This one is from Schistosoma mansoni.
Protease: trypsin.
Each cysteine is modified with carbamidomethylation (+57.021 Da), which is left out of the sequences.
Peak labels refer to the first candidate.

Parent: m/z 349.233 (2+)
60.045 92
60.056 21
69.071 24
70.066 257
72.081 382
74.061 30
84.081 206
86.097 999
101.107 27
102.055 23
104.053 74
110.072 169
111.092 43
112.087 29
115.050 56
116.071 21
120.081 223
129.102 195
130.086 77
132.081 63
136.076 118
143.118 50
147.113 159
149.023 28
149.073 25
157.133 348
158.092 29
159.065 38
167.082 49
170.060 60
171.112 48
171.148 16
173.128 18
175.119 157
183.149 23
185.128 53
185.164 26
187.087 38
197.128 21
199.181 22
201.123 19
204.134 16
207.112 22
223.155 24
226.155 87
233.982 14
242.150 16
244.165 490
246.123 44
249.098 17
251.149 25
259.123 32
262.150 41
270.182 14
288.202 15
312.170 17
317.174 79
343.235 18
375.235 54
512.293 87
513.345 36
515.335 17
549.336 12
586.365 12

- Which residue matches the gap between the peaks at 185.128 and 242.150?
  They sit 57.022 apart, and that matches glycine (G) (residue mass 57.021).

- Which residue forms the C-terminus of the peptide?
  Residue: lysine (K).

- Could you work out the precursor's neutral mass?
  By the relation M = (m/z − 1.00728) × 2, M is 696.451 Da.

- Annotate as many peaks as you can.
  y1 +K = 147.113, y2 +P = 244.165, y3 +V = 343.235, b2 +AL = 185.128, b3 +G = 242.150, y1-H2O = 129.102, y1-NH3 = 130.086, y2-H2O = 226.155, a2 = 157.133, int(LG-CO) = 143.118, int(LG) = 171.112, int(VP) = 197.128, int(GLV) = 270.182, imm. P = 70.066, imm. V = 72.081, imm. K-NH3 = 84.081, imm. L/I = 86.097, imm. K = 101.107

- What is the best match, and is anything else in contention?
  1. ALGLVPK 90%

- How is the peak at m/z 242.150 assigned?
  The signal at m/z 242.150 corresponds to b3, namely the first 3 residues (ALG), charge 1+.

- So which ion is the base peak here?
  The peak at m/z 86.097 is assigned to imm. L/I, which represents the immonium ion of leucine or isoleucine.

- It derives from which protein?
  Putative tegumental protein; Tegumental antigen (A0A3Q0KHY3), residues 83 to 89; the same sequence is also encoded elsewhere (other genes: 1).

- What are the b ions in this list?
  b2 and b3.